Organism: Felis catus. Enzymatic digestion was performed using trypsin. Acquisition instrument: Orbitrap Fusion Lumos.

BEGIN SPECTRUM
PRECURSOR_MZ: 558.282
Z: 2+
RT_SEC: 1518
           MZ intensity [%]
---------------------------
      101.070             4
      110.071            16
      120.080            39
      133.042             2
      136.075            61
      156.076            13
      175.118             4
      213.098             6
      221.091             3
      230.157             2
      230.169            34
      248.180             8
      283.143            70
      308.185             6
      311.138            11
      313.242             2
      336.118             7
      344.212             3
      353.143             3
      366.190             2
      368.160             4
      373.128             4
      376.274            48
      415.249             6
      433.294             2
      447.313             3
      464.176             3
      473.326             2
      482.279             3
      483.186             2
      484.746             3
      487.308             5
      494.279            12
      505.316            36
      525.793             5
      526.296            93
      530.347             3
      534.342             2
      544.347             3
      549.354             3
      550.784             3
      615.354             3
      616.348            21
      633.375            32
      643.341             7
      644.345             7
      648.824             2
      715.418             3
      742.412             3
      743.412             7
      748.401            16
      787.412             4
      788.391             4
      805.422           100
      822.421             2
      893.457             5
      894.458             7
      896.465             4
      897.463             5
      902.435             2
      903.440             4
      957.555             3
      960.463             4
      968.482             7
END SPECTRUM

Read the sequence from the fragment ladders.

The precursor sits at m/z 558.282 with charge 2+, so the neutral mass is 1114.549 Da.

y ions in order from the C-terminus, measured from water plus a proton (19.018):
y1 376.274: +357.256 = K(+229.16)
y2 505.316: +129.042 = E
y3 633.375: +128.059 = Q
y4 748.401: +115.026 = D
y5 805.422: +57.021 = G
y6 968.482: +163.060 = Y
Gap from the last y ion to MH+: 147.07 = F

Beginning at a proton (1.007), read the b ions from the N-terminus:
b2 311.138: +310.131 = a mass that would fit F + Y
b3 368.160: +57.022 = G
b4 483.186: +115.026 = D
From the last b ion to the whole peptide (MH+, less water): 614.36 = a gap, not read here

The matched peptide reads FYGDQEK[TMT6plex] and has a calculated mass of 1114.550 Da.

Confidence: 99%
Assignments: 376.274 -> y1, 505.316 -> y2, 633.375 -> y3, 748.401 -> y4, 805.422 -> y5, 968.482 -> y6, 484.746 -> y6^2+, 311.138 -> b2, 368.160 -> b3, 483.186 -> b4, 487.308 -> y2-H2O, 616.348 -> y3-NH3, 366.190 -> y4-NH3^2+, 787.412 -> y5-H2O, 788.391 -> y5-NH3, 283.143 -> a2, 221.091 -> int. YG, 336.118 -> int. YGD, 464.176 -> int. YGDQ, 101.070 -> imm Q, 120.080 -> imm F, 136.075 -> imm Y, 230.169 -> cleaved tag